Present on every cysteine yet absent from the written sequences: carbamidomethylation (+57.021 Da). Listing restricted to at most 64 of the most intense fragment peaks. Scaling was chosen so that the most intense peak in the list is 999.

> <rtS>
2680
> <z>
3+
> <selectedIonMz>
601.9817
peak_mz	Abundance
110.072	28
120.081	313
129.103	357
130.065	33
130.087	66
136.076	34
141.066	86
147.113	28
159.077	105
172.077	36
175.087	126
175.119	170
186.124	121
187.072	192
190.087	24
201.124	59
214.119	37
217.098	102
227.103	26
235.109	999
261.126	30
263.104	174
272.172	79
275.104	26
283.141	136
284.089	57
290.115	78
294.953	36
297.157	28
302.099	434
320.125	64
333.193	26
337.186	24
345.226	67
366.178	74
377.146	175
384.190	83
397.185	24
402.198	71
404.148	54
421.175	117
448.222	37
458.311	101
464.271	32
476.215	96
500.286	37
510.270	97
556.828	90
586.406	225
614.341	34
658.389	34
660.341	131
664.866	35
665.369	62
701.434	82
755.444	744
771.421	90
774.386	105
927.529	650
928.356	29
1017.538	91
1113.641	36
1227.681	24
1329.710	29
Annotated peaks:
y1 +R	175.119
y3 +GI	345.226
y4 +L	458.311
y5 +K	586.406
y6 +D	701.434
y8 +PE	927.529
y8++	464.271
y10++ +GK	556.828
y11 +N(+0.98)	1227.681
y11++	614.341
y12++ +T	664.866
y15++ +GGV	771.421
b2 +DF	263.104
b3 +G	320.125
b4 +G	377.146
b5 +V	476.215
a2	235.109
a5	448.222
internal-GK	186.124
internal-VT	201.124
internal-GGV	214.119
internal-PE	227.103
internal-TN(+0.98)GK	402.198
immonium F	120.081
Suggested sequence: DFGGVTN(+0.98)GKPEDKLGIR
Probability: 0.99
Competing matches: none
Chemical formula: C78H126N22O27
Precursor error: +3.9 ppm
Matched intensity: 49%
From protein: Complex I assembly factor ACAD9, mitochondrial (ACAD9, Q9H845)
Residues: 250-266
Residues whose order the peaks leave open: D1-F2, G8-K9, P10-E11, G15-I16

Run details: The sample derives from Homo sapiens. Proteins were proteolysed with trypsin. Fragmentation type: HCD.